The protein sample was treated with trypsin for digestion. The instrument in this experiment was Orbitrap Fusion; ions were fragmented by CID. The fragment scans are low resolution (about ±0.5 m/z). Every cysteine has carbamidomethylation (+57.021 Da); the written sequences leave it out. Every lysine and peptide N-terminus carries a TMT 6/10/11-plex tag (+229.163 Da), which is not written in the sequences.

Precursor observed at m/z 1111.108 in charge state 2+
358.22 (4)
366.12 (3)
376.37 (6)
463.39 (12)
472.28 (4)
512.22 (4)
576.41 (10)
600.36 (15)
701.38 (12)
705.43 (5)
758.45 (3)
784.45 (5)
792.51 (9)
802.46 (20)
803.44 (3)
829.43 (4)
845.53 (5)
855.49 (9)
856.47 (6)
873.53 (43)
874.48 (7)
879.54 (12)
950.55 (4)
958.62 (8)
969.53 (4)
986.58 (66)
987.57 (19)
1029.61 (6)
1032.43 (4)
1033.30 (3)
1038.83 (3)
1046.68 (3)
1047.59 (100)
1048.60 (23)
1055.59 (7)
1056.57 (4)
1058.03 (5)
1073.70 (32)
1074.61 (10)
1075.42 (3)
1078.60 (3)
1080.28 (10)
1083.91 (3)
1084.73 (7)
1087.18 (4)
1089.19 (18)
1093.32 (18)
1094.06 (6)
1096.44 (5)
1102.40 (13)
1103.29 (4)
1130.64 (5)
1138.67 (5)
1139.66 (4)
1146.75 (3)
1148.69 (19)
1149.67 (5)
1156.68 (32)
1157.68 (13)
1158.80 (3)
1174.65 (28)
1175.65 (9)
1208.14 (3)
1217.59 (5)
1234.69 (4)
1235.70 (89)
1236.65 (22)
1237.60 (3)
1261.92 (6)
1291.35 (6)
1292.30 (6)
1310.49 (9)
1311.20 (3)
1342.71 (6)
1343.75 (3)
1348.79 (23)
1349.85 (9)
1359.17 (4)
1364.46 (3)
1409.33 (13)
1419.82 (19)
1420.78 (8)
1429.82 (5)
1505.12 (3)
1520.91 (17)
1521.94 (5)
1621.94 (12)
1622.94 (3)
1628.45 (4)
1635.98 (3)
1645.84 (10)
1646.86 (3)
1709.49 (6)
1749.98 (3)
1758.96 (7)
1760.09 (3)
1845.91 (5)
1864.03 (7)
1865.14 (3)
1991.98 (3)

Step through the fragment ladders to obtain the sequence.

The precursor ion at m/z 1111.108 carries charge 2+, so its neutral mass is 2220.201 Da.

y ions in order from the C-terminus, measured from water plus a proton (19.018):
y1 376.37: +357.35 = K(+229.16)
y2 463.39: +87.02 = S
y3 576.41: +113.02 = L/I
y4 705.43: +129.02 = E
y5 792.51: +87.08 = S
y6 879.54: +87.03 = S
y7 950.55: +71.01 = A
y8 1047.59: +97.04 = P
y9 1148.69: +101.10 = T
y10 1235.70: +87.01 = S
y11 1348.79: +113.09 = L/I
y12 1419.82: +71.03 = A
y13 1520.91: +101.09 = T
y14 1621.94: +101.03 = T
y15 1749.98: +128.04 = Q
y16 1864.03: +114.05 = N
From the last y ion up to MH+: 357.18 = Q with the terminal +229.16

Stepping through the b ions from the N-terminus, beginning from a proton (1.007):
b1 358.22: +357.21 = Q with the terminal +229.16
b2 472.28: +114.06 = N
b3 600.36: +128.08 = Q
b4 701.38: +101.02 = T
b5 802.46: +101.08 = T
b6 873.53: +71.07 = A
b7 986.58: +113.05 = L/I
b8 1073.70: +87.12 = S
b9 1174.65: +100.95 = T
b11 1342.71: +168.06 = possibly A + P
b12 1429.82: +87.11 = S
b14 1645.84: +216.02 = possibly D + T, or E + S
b15 1758.96: +113.12 = L/I
b16 1845.91: +86.95 = S
Last b ion to MH+ minus water: 357.29 = K(+229.16)

The peptide assignment is QNQTTAISTPASSEISK, for which the calculated mass is 2220.200 Da. The ladders do not distinguish L from I.

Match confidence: high, 99%
Peaks accounted for: y8 at 1047.59; y10 at 1235.70; b7 at 986.58; b6 at 873.53; b9-H2O at 1156.68; b8 at 1073.70; b9 at 1174.65; y11 at 1348.79; y8 isotope at 1048.60; y10 isotope at 1236.65; b5 at 802.46; y9 at 1148.69; b7 isotope at 987.57; y12 at 1419.82; y13 at 1520.91; b3 at 600.36; precursor-H2O++ at 1102.40; b4 at 701.38; y14 at 1621.94; y2 at 463.39; y6 at 879.54; y3 at 576.41; b8 isotope at 1074.61; b14 at 1645.84; y11 isotope at 1349.85; b9 isotope at 1175.65; b6-H2O at 855.49; y5 at 792.51; y12 isotope at 1420.78; a7 at 958.62; b8-H2O at 1055.59; y16 at 1864.03; b6 isotope at 874.48; b15 at 1758.96; b11 at 1342.71; y1 at 376.37; y8-H2O at 1029.61; y9 isotope at 1149.67; a6 at 845.53; y9-H2O at 1130.64; b12 at 1429.82; y13 isotope at 1521.94; y4 at 705.43; b5-H2O at 784.45; b16 at 1845.91; b2 at 472.28; y7 at 950.55; b7-NH3 at 969.53; b1 at 358.22; b15 isotope at 1760.09; y14 isotope at 1622.94; b14 isotope at 1646.86; b5 isotope at 803.44; a9 at 1146.75; y16 isotope at 1865.14; y15 at 1749.98; b11 isotope at 1343.75